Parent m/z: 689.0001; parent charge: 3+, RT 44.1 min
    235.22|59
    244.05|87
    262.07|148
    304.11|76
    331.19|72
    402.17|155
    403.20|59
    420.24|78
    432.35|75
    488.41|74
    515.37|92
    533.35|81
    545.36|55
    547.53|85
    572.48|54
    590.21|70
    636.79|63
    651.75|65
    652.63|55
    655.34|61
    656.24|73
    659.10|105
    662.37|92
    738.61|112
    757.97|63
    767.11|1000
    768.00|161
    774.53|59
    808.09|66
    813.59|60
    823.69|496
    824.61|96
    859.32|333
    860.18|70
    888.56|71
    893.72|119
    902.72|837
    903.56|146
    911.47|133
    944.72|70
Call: C[Carbamidomethyl]TSALGSSEVEEAAQLKER, very strong
PTMs: carbamidomethylation on C1
Monoisotopic mass: 2063.9793 Da
Error: -0.4 ppm
Matched intensity: 71%
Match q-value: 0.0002
Neutral mass: 2063.978 Da
Peak assignments:
    235.22|59 (n/a)
    244.05|87 (b2-H2O)
    262.07|148 (b2)
    304.11|76 (y2)
    331.19|72 (b3-H2O)
    402.17|155 (b4-H2O)
    403.20|59 (b4-H2O+i)
    420.24|78 (b4)
    432.35|75 (y3)
    488.41|74 (n/a)
    515.37|92 (b5-H2O)
    533.35|81 (b5)
    545.36|55 (y4)
    547.53|85 (n/a)
    572.48|54 (n/a)
    590.21|70 (b6)
    636.79|63 (n/a)
    651.75|65 (y11(2+))
    652.63|55 (n/a)
    655.34|61 (n/a)
    656.24|73 (n/a)
    659.10|105 (n/a)
    662.37|92 (n/a)
    738.61|112 (y13(2+))
    757.97|63 (y14-H2O(2+))
    767.11|1000 (y14(2+))
    768.00|161 (n/a)
    774.53|59 (n/a)
    808.09|66 (n/a)
    813.59|60 (n/a)
    823.69|496 (y15(2+))
    824.61|96 (n/a)
    859.32|333 (y16(2+))
    860.18|70 (n/a)
    888.56|71 (n/a)
    893.72|119 (y17-H2O(2+) or b9)
    902.72|837 (y17(2+))
    903.56|146 (n/a)
    911.47|133 (n/a)
    944.72|70 (n/a)

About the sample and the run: The analysed material came from Ovis aries. The sample: strain: Ile-de-France; material: granulosa cells from preovulatory follicles; fraction: gel band 1. Proteins were subjected to digestion with trypsin. The instrument in this experiment was LTQ Orbitrap Velos. MS2 resolution: low (0.5 m/z tolerance).